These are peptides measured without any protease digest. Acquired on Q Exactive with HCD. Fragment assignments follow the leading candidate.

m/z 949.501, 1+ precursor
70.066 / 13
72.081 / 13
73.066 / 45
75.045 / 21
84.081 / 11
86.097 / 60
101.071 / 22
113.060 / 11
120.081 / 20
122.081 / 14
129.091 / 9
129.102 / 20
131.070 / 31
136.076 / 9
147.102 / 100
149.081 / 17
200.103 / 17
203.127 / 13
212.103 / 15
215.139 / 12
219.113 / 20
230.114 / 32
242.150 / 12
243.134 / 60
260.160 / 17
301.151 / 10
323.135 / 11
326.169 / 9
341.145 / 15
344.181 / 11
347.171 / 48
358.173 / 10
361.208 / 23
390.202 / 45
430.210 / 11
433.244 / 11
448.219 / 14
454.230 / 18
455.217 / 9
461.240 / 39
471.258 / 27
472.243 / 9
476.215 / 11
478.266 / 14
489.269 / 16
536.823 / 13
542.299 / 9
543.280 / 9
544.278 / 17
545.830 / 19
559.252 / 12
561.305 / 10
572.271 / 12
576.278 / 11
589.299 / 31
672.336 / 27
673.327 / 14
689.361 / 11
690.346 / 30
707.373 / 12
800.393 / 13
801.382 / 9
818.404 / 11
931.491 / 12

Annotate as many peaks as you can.
Imm-L/I = 86.097 | Imm-Q = 101.071 | Imm-F = 120.081 | internal AQ = 200.103 | internal QT-H2O = 212.103 | a2 = 215.139 | internal FA = 219.113 | internal QT = 230.114 | y2-H2O = 242.150 | b2 = 243.134 | y2 = 260.160 | internal AQT = 301.151 | internal FAQ = 347.171 | internal QTQ = 358.173 | y3 = 361.208 | b3 = 390.202 | a4 = 433.244 | internal FAQT = 448.219 | b4 = 461.240 | y4-H2O = 471.258 | y4-NH3 = 472.243 | internal EFAQ = 476.215 | y4 = 489.269 | y5-H2O = 542.299 | y5-NH3 = 543.280 | a5 = 561.305 | b5-NH3 = 572.271 | b5 = 589.299 | b6-H2O = 672.336 | y6-H2O = 689.361 | b6 = 690.346 | y6 = 707.373 | b7-H2O = 800.393 | b7-NH3 = 801.382 | b7 = 818.404 | precursor-H2O = 931.491

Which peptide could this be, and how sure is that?
  LEFAQTQL [secure, 99%]

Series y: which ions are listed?
y2, y3, y4 and y6.

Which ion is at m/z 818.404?
m/z 818.404 is b7: the first 7 residues (LEFAQTQ), charge 1+.

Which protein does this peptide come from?
Glucose-induced degradation protein 8 homolog (GID8, Q9NWU2), residues 122 to 129.